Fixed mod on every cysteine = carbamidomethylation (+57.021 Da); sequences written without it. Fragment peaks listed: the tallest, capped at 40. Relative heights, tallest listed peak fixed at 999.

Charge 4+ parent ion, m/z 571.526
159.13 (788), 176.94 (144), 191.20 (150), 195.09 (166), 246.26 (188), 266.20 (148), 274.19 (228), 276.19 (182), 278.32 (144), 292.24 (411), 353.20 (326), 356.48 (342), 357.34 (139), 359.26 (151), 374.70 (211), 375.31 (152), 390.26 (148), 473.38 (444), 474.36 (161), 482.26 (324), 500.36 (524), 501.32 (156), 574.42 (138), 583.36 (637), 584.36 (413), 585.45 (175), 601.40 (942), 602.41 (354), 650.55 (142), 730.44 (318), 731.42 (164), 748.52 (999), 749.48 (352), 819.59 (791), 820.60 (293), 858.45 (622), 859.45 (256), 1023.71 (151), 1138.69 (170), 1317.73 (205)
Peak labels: 246.26 [y2 +VK], 359.26 [y3 +L], 473.38 [y4 +N], 748.52 [y6 +FQ], 819.59 [y7 +A], 1023.71 [y9 +GF], 1138.69 [y10 +D], 195.09 [b2 +HG], 266.20 [b3 +A], 353.20 [b4 +S], 500.36 [b5 +F], 730.44 [b7 +TE], 858.45 [b8 +Q], 1317.73 [b12], 482.26 [b5-H2O], 650.55 [b12-H2O++], 583.36 [b6-H2O or y5-H2O], 601.40 [b6 or y5], 159.13 [immonium W], 474.36 [y4 isotope], 501.32 [b5 isotope], 731.42 [b7 isotope], 749.48 [y6 isotope], 820.60 [y7 isotope], 859.45 [b8 isotope]
Likeliest peptide: HGASFTEQWTDGFAFQNLVK (99%)
Mods: none | Chemical formula: C105H147N27O31 | Theoretical neutral mass: 2282.0756 Da | Explained intensity: 74% | Source protein: Serine/threonine-protein kinase tousled-like 1 (TLK1, Q9UKI8) | Residues: 308-327 | Precursor neutral mass: 2282.075 Da

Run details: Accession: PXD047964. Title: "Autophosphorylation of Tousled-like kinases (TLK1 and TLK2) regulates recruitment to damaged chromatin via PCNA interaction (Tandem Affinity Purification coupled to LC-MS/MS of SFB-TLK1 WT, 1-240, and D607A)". The sample originates from Homo sapiens. Experimental condition: strain: HEK293T; material: cells; treatment: tandem affinity purification with SFB-TLK1 bait; extract: streptavidin and S-protein affinity purified complexes. The proteins were cleaved with trypsin. Source instrument: Orbitrap Fusion Lumos. Fragment masses are of low resolution, good to about 0.5 m/z.